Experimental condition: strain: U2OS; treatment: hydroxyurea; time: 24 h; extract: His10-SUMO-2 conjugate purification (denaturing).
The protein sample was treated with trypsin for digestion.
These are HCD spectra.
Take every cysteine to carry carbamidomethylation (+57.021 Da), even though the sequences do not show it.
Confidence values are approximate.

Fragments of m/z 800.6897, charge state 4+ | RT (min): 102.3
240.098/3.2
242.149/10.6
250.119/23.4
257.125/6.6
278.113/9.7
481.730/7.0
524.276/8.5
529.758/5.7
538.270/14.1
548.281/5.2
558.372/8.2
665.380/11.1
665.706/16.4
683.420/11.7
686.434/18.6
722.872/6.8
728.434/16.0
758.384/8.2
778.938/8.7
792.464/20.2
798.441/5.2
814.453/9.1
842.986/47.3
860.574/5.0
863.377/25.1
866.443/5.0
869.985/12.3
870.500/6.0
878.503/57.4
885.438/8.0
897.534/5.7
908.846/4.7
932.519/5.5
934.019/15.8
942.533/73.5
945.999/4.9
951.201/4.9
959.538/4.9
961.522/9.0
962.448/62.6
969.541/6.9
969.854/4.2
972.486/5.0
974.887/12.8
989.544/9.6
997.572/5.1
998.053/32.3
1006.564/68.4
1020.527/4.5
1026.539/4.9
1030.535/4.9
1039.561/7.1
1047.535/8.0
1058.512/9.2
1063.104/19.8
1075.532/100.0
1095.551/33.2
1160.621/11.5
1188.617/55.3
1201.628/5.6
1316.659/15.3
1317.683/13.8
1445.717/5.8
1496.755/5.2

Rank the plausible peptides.
NYAGRWDVLIQQATQCLNRLIQIAARK
Posterior probability: 99%
Other candidates: n/a

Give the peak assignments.
1075.532: b9 | 942.533: y16 2+ | 1006.564: y17 2+ | 962.448: b8 | 878.503: y15 2+ | 1188.617: b10 | 842.986: y14 2+ | 998.053: y17-NH3 2+ | 863.377: b7 | 250.119: a2 | 792.464: y13 2+ | 1063.104: y18 2+ | 686.434: y6 | 728.434: y12 2+ | 934.019: y16-NH3 2+ | 538.270: b9 2+ | 974.887: y25 3+ | 869.985: y15-NH3 2+ | 1160.621: a10 | 242.149: int(IQ) | 278.113: b2 | 1058.512: b9-NH3 | 558.372: y5 | 758.384: b13 2+ | 1047.535: a9 | 481.730: b8 2+ | 722.872: b12 2+ | 257.125: int(QQ) | 529.758: b9-NH3 2+ | 951.201: y24 3+

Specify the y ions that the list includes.
y5, y6, y12, y13, y14, y15, y16, y17, y18, y24 and y25.

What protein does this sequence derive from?
Heterogeneous nuclear ribonucleoprotein U-like protein 1 (HNRNPUL1, Q9BUJ2), residues 472 to 498.

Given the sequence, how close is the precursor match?
Against the calculated m/z of 800.6872, the error is +3.1 ppm.

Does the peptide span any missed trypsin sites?
Missed cleavage count: 3; located after R5, R19 and R26.